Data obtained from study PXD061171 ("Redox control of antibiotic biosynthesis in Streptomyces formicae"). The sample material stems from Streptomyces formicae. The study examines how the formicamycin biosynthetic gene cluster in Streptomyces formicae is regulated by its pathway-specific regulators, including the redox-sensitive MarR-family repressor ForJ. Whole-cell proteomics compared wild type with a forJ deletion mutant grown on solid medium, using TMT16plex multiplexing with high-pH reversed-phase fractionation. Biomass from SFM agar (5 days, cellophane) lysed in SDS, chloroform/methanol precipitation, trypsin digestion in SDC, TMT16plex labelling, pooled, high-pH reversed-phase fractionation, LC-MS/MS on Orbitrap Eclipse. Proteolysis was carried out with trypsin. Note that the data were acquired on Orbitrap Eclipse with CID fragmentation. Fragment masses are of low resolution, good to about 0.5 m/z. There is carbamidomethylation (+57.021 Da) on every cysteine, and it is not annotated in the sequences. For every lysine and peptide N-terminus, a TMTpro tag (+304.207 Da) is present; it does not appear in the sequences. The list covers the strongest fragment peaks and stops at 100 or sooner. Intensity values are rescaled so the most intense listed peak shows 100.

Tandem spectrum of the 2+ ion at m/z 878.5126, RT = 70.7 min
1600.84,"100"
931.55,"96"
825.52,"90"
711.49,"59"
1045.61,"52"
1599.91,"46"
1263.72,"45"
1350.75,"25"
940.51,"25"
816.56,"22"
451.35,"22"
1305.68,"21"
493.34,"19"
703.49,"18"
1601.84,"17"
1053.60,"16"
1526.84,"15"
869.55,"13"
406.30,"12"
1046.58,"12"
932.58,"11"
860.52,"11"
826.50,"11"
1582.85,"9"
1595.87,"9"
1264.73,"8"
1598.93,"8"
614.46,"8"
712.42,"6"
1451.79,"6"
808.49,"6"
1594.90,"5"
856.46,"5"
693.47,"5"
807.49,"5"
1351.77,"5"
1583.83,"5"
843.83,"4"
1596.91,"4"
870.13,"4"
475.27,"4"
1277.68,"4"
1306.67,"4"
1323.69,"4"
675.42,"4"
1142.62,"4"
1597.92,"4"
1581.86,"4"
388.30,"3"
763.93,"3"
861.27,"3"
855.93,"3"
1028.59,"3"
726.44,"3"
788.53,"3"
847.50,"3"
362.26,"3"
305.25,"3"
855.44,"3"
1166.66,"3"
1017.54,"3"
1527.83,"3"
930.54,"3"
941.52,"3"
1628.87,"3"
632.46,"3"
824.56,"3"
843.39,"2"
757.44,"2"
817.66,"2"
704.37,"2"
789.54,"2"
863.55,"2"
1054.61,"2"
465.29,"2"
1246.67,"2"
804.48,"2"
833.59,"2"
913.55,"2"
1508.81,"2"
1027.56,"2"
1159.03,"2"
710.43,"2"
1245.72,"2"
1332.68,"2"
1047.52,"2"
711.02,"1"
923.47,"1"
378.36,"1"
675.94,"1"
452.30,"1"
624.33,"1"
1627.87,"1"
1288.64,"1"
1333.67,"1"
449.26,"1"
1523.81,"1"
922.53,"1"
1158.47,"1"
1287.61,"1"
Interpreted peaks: 451.35: y1, 614.46: y2, 711.49: y3, 825.52: y4, 940.51: y5, 1053.60: y6, 1166.66: y7, 1263.72: y8, 632.46: y8^2, 1350.75: y9, 406.30: b1, 493.34: b2, 703.49: b4, 816.56: b5, 931.55: b6, 1045.61: b7, 1142.62: b8, 1305.68: b9, 693.47: y3-H2O, 807.49: y4-H2O, 808.49: y4-NH3, 922.53: y5-H2O, 1245.72: y8-H2O, 1246.67: y8-NH3, 475.27: b2-H2O, 913.55: b6-H2O, 1027.56: b7-H2O, 1028.59: b7-NH3, 465.29: a2, 675.42: a4, 788.53: a5, 1277.68: a9, 869.55: p-H2O^2, 452.30: y1 13C, 704.37: b4 13C, 712.42: y3 13C, 817.66: b5 13C, 826.50: y4 13C, 932.58: b6 13C, 941.52: y5 13C, 1046.58: b7 13C, 1054.61: y6 13C, 1264.73: y8 13C, 1306.67: b9 13C, 1351.77: y9 13C
Top candidate: TSPLLDNPYK
Certainty: 0.99
Modified residues: only the fixed ones
Chemical formula: C68[13C]14H132N14[15N]4O23
Theoretical neutral mass: 1755.0064 Da
Mass error: +2.4 ppm
Explained intensity: 66%
Observed mass: 1755.011 Da